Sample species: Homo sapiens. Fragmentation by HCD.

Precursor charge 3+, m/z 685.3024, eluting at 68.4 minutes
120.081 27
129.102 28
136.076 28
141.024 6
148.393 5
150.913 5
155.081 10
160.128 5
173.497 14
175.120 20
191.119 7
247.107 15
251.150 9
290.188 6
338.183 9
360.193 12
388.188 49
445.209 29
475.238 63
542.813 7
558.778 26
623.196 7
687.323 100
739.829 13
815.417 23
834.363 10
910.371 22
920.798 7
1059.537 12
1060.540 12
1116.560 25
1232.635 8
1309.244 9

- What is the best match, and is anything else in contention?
  [Gln->pyro-Glu]-QYLGMSC[Carbamidomethyl]DGPFKPDHYR (confidence 99%)

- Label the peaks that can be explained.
  687.323: y5
475.238: y3
388.188: b3
445.209: b4
136.076: immonium Y
120.081: immonium F
1116.560: y9
815.417: y6
175.120: y1
247.107: a2
739.829: y12^2+
360.193: a3
1060.540: y8 13C
1059.537: y8
155.081: internal GP
338.183: y2

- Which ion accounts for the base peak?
  m/z 687.323 is due to y5, that is, the last 5 residues (PDHYR), charge 1+.